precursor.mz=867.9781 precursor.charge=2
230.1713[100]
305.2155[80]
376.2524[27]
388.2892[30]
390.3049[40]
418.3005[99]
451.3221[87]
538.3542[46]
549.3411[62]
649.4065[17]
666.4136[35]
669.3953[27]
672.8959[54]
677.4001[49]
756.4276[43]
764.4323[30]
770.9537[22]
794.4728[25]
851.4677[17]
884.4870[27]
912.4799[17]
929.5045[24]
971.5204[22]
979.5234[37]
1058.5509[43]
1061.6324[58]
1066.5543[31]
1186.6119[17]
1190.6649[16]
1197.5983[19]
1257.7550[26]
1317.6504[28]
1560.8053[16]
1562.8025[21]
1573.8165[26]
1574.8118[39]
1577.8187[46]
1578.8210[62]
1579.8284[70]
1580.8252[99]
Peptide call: (+304.21)-LMQSSQSMSK(+304.21) [very high, 99%]
PTMs: a TMTpro tag on the N-terminus and a TMTpro tag on K10
Chemical formula: C60[13C]14H129N15[15N]4O23S2
Intensity explained: 50%
From protein: Attractin (Atrn, Q9WU60)
Location: 840-849
Order not fixed by the main ion series: none
Fragment annotation: 451.3221 is y1 +K(+304.21), 538.3542 is y2 +S, 669.3953 is y3 +M, 756.4276 is y4 +S, 884.4870 is y5 +Q, 971.5204 is y6 +S, 1058.5509 is y7 +S, 1186.6119 is y8 +Q, 1317.6504 is y9 +M, 418.3005 is b1 +(+304.21)-L, 549.3411 is b2 +M, 677.4001 is b3 +Q, 764.4323 is b4 +S, 851.4677 is b5 +S, 979.5234 is b6 +Q, 1066.5543 is b7 +S, 1197.5983 is b8 +M, 390.3049 is a1, 649.4065 is a3, 305.2155 is intact tag
Likely also present: (+304.21)-ATGQSYK(+304.21)PVPAVQSQK(+304.21) [z=3] - 666.4136 is y3, 794.4728 is y4, 912.4799 is b6, 1061.6324 is y7, 1257.7550 is y9

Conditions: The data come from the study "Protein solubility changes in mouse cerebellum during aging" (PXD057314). Origin (species): Mus musculus. Sample conditions: run type: fraction series; material: cerebellum; fraction: 20. Digestion protease: trypsin. Instrument: Orbitrap Exploris 480; fragmentation: HCD.